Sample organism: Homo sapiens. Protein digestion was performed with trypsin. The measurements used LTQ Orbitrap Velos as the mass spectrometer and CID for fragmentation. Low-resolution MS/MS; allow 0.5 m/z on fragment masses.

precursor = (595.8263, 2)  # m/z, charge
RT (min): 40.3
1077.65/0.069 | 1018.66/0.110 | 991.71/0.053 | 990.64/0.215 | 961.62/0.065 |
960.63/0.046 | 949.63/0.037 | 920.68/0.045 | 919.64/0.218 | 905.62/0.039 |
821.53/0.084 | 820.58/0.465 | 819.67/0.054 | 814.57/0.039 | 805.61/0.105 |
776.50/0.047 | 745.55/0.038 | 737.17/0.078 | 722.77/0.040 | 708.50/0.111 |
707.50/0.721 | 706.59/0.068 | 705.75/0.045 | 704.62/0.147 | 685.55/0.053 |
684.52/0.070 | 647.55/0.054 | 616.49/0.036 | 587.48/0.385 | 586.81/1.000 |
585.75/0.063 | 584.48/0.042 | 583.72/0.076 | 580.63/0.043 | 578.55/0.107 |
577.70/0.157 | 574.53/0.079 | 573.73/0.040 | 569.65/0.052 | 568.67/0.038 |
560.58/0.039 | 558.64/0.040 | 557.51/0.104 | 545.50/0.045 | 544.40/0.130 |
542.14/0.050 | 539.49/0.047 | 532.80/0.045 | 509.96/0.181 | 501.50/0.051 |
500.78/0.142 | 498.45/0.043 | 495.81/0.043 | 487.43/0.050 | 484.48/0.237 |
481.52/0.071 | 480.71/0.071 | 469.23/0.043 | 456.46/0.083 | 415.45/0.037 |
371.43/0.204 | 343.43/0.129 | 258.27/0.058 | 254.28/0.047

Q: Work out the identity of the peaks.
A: 557.51 (y5), 704.62 (y6), 805.61 (y7), 919.64 (y8), 1018.66 (y9), 509.96 (y9^2), 487.43 (b5), 539.49 (y5-H2O), 254.28 (b3-H2O), 616.49 (b6-H2O), 949.63 (b9-H2O), 586.81 (p-H2O^2), 558.64 (y5 iso1), 705.75 (y6 iso1), 920.68 (y8 iso1)

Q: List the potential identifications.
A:
- ATVNTFGYIAK(+6.02) (0.85)
- anything else (0.15)